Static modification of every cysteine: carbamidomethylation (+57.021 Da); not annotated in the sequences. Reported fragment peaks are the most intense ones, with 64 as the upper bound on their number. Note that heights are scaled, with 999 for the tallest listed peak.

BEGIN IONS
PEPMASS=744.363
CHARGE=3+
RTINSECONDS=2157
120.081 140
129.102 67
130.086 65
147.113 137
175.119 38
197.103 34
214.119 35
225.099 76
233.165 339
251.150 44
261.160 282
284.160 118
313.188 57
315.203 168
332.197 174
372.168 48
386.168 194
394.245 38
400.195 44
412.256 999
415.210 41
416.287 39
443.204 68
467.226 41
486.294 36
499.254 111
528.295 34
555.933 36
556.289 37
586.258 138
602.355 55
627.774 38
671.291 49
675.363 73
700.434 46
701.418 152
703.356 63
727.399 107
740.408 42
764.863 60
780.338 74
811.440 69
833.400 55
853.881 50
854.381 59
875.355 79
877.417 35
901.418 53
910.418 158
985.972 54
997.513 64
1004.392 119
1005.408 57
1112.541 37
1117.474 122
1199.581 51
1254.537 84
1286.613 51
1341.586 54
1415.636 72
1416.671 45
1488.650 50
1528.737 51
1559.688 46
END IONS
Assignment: LFAFSHLESSDGEAGRDPPAK - 0.99
Modified residues: none
Share of listed intensity explained: 64%
Bonds covered: 14 of 20
Source protein: Adhesion G protein-coupled receptor E5 (ADGRE5, P48960)
Organism: Homo sapiens
Matched peaks: 120.081 is Imm-F; 129.102 is y1-H2O; 130.086 is y1-NH3; 147.113 is y1; 197.103 is int(SH-CO); 225.099 is int(SH); 233.165 is a2; 251.150 is int(HL); 261.160 is b2; 315.203 is y3; 332.197 is b3; 372.168 is int(FSH); 394.245 is y4-H2O; 400.195 is int(AGRD); 412.256 is y4; 443.204 is int(AFSH); 467.226 is int(SHLE); 499.254 is y10++; 675.363 is a6; 703.356 is b6; 740.408 is y7; 764.863 is y15++; 811.440 is y8; 833.400 is y16++; 901.418 is b17-H2O++; 910.418 is b17++; 985.972 is y19++; 997.513 is y10; 1112.541 is y11; 1199.581 is y12; 1286.613 is y13; 1415.636 is y14; 1528.737 is y15

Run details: The biological source of the sample is Homo sapiens. Fragmentation | HCD.